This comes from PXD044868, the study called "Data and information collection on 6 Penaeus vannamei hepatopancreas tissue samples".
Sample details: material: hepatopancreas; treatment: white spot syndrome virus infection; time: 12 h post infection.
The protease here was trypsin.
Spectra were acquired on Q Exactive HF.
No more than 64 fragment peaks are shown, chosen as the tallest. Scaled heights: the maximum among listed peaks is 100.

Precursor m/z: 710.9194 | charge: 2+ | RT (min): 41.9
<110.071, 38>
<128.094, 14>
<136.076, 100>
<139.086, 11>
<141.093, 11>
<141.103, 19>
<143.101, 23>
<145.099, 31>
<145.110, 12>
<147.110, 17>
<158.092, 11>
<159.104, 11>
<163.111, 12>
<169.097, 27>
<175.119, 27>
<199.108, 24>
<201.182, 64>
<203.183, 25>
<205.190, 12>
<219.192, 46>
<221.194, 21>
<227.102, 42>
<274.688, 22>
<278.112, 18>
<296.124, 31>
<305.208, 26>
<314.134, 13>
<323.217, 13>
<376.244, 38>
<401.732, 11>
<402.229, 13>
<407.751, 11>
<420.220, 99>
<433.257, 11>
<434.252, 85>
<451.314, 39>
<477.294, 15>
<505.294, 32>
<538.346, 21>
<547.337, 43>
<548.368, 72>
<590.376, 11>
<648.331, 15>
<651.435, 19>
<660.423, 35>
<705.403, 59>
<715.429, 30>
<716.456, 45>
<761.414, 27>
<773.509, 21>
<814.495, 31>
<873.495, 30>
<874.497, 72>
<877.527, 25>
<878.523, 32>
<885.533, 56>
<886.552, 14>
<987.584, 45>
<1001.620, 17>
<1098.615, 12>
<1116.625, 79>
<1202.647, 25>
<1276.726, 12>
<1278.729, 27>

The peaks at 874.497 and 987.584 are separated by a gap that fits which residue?
Between the peaks lies a gap of 113.087, matching leucine or isoleucine (L/I), for which the residue mass is 113.084.

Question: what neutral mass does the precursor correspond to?
Subtract 1.00728 from the m/z and multiply the result by 2: 1419.824 Da.

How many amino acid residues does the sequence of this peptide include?
It contains 10 residues.

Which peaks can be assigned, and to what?
ion	m/z
y1-NH3	158.092
y1	175.119
y4	420.220
b1	434.252
b2	547.337
y6	648.331
b3	660.423
y7	761.414
b4	773.509
y8	874.497
y9	987.584
b6	1001.620

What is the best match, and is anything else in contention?
[iTRAQ8plex]-EIIIIDTSGR
Confidence: very strong
Alternative assignments: nothing close

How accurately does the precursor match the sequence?
The computed m/z is 710.9193; the error is therefore +0.2 ppm.